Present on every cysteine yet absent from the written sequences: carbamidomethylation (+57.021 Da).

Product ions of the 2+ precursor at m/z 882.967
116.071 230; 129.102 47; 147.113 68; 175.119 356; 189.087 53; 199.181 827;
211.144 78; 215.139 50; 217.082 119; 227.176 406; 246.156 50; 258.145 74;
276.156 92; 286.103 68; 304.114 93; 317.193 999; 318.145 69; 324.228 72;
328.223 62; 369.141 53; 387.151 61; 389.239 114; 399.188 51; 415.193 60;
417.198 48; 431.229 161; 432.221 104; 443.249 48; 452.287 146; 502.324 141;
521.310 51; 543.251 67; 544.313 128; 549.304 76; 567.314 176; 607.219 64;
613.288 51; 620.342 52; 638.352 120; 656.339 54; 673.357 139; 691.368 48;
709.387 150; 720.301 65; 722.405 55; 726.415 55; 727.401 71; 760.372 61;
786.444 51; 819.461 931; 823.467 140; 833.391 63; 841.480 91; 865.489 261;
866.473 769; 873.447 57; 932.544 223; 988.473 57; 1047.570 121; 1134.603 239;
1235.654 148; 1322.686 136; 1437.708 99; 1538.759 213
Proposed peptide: IITDSTSDLPGYLIEK
Conf.: 99%
Mods: none; Cleavages seen: 13 of 15; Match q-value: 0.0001; Protein match: DegV family EDD domain-containing protein (GQ588_11935, A0A857DLL1); Observed mass: 1763.919 Da
Peak annotations:
y1: 147.113
y2: 276.156
y3: 389.239
y4: 502.324
y6: 722.405
y7: 819.461
y8: 932.544
y9: 1047.570
y10: 1134.603
y11: 1235.654
y12: 1322.686
y13: 1437.708
y14: 1538.759
b2: 227.176
b3: 328.223
b4: 443.249
b8: 833.391
y1-H2O: 129.102
y2-H2O: 258.145
a2: 199.181
ST internal: 189.087
LP internal: 211.144
IT internal: 215.139
TD internal: 217.082
TDS-H2O internal: 286.103
TDS internal: 304.114
PGY internal: 318.145
ITDS internal: 417.198
LPGY internal: 431.229
PGYLI internal: 544.313
PGYLIE internal: 673.357

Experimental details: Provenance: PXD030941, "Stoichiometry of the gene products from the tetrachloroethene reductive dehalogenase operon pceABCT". Sample species: Dehalobacter restrictus. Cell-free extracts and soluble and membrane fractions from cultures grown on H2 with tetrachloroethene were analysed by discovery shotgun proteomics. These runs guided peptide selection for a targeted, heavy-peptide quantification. Digestion protease: trypsin. Run on Orbitrap Exploris 480, fragmented with HCD.